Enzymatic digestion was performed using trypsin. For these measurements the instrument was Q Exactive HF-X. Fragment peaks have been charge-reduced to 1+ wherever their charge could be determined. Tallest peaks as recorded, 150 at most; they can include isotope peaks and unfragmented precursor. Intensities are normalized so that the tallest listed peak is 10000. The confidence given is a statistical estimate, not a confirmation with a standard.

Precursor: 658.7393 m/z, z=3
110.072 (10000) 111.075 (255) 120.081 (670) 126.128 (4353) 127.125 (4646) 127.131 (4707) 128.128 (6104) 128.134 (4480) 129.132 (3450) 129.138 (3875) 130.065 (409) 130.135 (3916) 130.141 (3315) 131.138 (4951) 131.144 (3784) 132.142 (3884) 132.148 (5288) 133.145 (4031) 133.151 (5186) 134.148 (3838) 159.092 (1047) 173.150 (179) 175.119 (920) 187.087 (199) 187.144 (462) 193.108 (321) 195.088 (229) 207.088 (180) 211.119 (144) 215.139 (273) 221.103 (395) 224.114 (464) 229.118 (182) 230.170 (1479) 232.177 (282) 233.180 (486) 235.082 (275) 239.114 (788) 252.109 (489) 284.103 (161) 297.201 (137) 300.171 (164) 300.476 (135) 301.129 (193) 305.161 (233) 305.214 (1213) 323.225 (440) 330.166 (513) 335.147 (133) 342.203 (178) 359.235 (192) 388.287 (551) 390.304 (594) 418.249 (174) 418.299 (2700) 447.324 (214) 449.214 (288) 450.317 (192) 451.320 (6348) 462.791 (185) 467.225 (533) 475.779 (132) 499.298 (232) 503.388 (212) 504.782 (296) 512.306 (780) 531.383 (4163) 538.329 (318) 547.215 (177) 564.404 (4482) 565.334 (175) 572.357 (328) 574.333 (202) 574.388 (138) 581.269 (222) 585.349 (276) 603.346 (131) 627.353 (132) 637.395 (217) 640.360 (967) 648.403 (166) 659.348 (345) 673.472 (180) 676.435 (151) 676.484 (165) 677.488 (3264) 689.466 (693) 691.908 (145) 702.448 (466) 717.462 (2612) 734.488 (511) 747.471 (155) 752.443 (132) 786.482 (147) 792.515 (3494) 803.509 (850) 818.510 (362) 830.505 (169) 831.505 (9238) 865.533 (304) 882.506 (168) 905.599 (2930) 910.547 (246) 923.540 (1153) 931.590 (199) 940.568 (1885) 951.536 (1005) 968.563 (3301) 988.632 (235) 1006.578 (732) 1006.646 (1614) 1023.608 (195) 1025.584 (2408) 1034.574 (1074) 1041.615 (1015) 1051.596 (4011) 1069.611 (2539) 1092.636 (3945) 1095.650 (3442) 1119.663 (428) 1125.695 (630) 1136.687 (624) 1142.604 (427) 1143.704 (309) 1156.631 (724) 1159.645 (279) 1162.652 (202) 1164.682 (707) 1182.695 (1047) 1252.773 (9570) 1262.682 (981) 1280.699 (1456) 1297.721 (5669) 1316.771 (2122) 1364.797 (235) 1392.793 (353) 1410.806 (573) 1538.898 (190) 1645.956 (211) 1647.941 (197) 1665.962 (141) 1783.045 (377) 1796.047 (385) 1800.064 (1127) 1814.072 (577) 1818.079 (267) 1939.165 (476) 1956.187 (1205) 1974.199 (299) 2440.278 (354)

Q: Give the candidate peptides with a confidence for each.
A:
1. [TMTpro]-LLWNHTLDLLK[TMTpro] (confidence 99%)

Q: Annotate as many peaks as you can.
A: 110.072 = imm H, 111.075 = imm H 13C, 126.128 = reporter, 127.125 = reporter, 127.131 = reporter, 128.128 = reporter, 128.134 = reporter, 129.132 = reporter, 129.138 = reporter, 130.135 = reporter, 130.141 = reporter, 131.138 = reporter, 131.144 = reporter, 132.142 = reporter, 132.148 = reporter, 133.145 = reporter, 133.151 = reporter, 134.148 = reporter, 159.092 = imm W, 187.144 = internal TL-CO, 211.119 = internal HT-CO, 215.139 = internal TL, 221.103 = internal HT-H2O, 224.114 = internal NH-CO, 229.118 = internal LD, 239.114 = internal HT, 252.109 = internal NH, 300.171 = internal LW, 301.129 = internal WN, 305.214 = intact tag, 330.166 = internal TLD, 342.203 = internal LDL, 390.304 = a1, 418.299 = b1, 451.320 = y1, 467.225 = internal HTLD, 475.779 = b5-H2O(2+), 503.388 = a2, 531.383 = b2, 564.404 = y2, 572.357 = y7(2+), 640.360 = b8-H2O(2+), 677.488 = y3, 689.466 = a3, 717.462 = b3, 792.515 = y4, 803.509 = a4, 831.505 = b4, 905.599 = y5, 940.568 = a5, 951.536 = b5-NH3, 968.563 = b5, 988.632 = y6-H2O, 1006.646 = y6, 1041.615 = a6, 1051.596 = b6-H2O, 1069.611 = b6, 1125.695 = y7-H2O, 1143.704 = y7, 1164.682 = b7-H2O, 1182.695 = b7, 1280.699 = b8-NH3, 1297.721 = b8, 1392.793 = b9-H2O, 1410.806 = b9, 1538.898 = y10-H2O, 1974.199 = prec